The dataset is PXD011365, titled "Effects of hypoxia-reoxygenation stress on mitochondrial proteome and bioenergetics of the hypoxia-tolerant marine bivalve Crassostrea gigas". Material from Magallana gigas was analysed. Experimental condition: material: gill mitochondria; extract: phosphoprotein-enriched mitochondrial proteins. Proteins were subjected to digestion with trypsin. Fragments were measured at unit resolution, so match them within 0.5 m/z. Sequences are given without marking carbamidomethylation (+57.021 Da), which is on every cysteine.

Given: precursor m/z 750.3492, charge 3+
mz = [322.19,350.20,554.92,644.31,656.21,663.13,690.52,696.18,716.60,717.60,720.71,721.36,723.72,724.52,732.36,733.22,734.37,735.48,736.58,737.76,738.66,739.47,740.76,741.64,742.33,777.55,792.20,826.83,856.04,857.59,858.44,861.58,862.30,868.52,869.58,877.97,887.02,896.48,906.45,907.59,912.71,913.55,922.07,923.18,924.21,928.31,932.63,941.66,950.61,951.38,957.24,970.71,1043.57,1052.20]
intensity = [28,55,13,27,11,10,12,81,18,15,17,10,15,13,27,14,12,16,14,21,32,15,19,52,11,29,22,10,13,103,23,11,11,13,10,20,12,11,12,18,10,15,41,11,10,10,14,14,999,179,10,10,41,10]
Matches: {"YWGECIEQNYVFDRLEK": "99%"}
Modified residues: only the fixed ones
Molecular formula: C102H145N25O31S
Calculated mass: 2248.0259 Da
Precursor error: -0.1 ppm
Share of listed intensity explained: 57%
Cleavages seen: 3 of 16
Order taken from the database: Y1-W2, G3-E4, I6-K17
Annotation:
y15++: 950.61
y13++: 857.59
b5+: 696.18
b2+: 350.20
y12++: 777.55
a2+: 322.19